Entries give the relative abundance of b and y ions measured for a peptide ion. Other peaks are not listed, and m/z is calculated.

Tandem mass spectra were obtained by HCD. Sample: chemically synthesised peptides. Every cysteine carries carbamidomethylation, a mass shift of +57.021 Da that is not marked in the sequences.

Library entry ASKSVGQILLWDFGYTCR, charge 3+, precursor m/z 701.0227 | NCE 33
159.076 5 b2
175.119 15 y1
287.171 3 b3
329.680 8 b7^2
335.150 9 y2
386.222 10 b8^2
436.197 23 y3
442.764 6 b9^2
473.272 4 b5
530.293 3 b6
592.345 3 b11^2
599.261 25 y4
656.282 85 y5
658.352 43 b7
771.436 61 b8
803.350 100 y6
884.520 39 b9
918.377 93 y7
997.604 20 b10
1104.457 77 y8
1217.541 38 y9
1298.710 5 b12
1330.625 6 y10

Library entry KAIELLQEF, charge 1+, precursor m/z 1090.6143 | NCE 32
313.223 28 b3
423.187 7 y3
442.266 45 b4
555.350 100 b5
668.434 84 b6
796.493 52 b7
925.535 43 b8

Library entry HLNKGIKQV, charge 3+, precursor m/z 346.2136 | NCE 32
118.086 24 y1
246.145 13 y2
251.150 100 b2
275.658 14 b5^2
332.200 7 b6^2
365.193 19 b3
374.240 23 y3
396.248 24 b7^2
460.277 5 b8^2
493.288 9 b4
544.345 6 y5
550.310 15 b5
663.394 14 b6

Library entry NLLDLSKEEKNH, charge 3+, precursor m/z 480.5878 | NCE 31
156.077 100 y1
228.134 17 b2
270.120 8 y2
341.218 4 b3
392.701 4 y6^2
398.215 5 y3
436.217 11 y7^2
457.253 1 b8^2
492.759 22 y8^2
527.257 6 y4
550.273 41 y9^2
606.815 68 y10^2
656.300 10 y5
663.357 8 y11^2
784.395 6 y6
871.427 6 y7
984.511 2 y8
1099.538 1 y9

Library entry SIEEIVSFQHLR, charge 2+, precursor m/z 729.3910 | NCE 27
175.119 11 y1
201.123 36 b2
288.203 10 y2
330.166 22 b3
394.214 2 y6^2
425.262 18 y3
443.748 4 y7^2
459.209 70 b4
500.290 8 y8^2
553.320 19 y4
564.812 14 y9^2
572.293 27 b5
629.333 51 y10^2
671.361 7 b6
685.875 4 y11^2
700.389 27 y5
758.393 3 b7
787.421 97 y6
886.489 100 y7
999.573 31 y8
1128.616 20 y9
1170.579 3 b10
1257.659 22 y10
1283.663 3 b11

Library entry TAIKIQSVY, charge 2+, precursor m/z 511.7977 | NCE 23
173.092 30 b2
182.081 100 y1
281.150 10 y2
286.176 5 b3
328.211 1 b6^2
368.182 6 y3
371.727 17 b7^2
414.271 2 b4
421.261 19 b8^2
425.755 4 y7^2
461.274 1 y8^2
496.240 2 y4
527.355 5 b5
609.324 2 y5
655.414 17 b6
737.419 16 y6
742.446 56 b7
841.514 91 b8
850.503 43 y7
921.540 3 y8

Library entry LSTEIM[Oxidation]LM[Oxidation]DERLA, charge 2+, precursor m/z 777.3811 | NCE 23
201.123 10 b2
359.240 30 y3
431.214 50 b4
488.283 30 y4
544.298 30 b5
562.278 20 y9^2
603.310 40 y5
676.315 80 b11^2
677.323 80 y11^2
691.333 30 b6
720.839 30 y12^2
732.857 70 b12^2
750.345 60 y6
804.417 20 b7
863.429 70 y7
951.453 20 b8
1010.465 100 y8
1123.549 50 y9
1252.591 20 y10
1353.639 10 y11

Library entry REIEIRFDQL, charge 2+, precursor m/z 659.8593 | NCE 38
132.102 4 y1
260.160 2 y2
286.151 8 b2
399.235 23 b3
472.769 2 b7^2
528.278 42 b4
530.283 100 b8^2
594.312 4 b9^2
641.362 16 b5
678.357 9 y5
791.441 19 y6
920.484 12 y7
944.531 1 b7
1033.568 13 y8
1162.610 10 y9